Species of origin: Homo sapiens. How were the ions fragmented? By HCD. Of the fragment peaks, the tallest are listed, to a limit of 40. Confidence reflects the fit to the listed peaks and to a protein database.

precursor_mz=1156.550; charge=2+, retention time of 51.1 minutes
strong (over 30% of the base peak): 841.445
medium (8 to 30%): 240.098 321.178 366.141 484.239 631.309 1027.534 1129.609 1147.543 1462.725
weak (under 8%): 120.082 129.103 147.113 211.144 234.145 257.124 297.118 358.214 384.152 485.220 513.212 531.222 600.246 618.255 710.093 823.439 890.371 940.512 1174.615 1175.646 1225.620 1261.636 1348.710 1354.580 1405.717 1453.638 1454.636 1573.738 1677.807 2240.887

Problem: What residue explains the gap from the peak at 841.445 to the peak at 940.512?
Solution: Subtraction gives 99.067, which matches the residue mass of valine (V) (99.068).

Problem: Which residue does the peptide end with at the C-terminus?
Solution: Lysine (K)

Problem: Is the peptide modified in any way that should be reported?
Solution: None to report.

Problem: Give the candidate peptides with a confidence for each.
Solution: QQGSFSSQGGSSFSVPIFYSSK
Confidence: 99%

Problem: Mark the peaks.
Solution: imm. F = 120.082, y(1)-H2O = 129.103, y(1) = 147.113, internal PI = 211.144, y(2) = 234.145, b(2)-NH3 = 240.098, b(2) = 257.124, b(3)-NH3 = 297.118, y(3) = 321.178, internal PIF = 358.214, b(4)-NH3 = 384.152, y(4) = 484.239, b(5)-NH3 = 531.222, b(6)-NH3 = 618.255, y(5) = 631.309, y(7)-H2O = 823.439, y(7) = 841.445, b(9)-NH3 = 890.371, y(8) = 940.512, y(9) = 1027.534, prec-H2O(2+) = 1147.543, y(10) = 1174.615, y(11) = 1261.636, b(14)-H2O = 1354.580, y(13) = 1405.717, b(15)-H2O = 1453.638, b(15)-NH3 = 1454.636, y(14) = 1462.725, y(15)-NH3 = 1573.738, y(16) = 1677.807

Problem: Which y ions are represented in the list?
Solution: y1, y2, y3, y4, y5, y7, y8, y9, y10, y11, y13, y14 and y16.

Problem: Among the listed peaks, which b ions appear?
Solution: b2.

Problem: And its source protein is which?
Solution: Complement component C6 (C6, P13671), residues 267 to 288.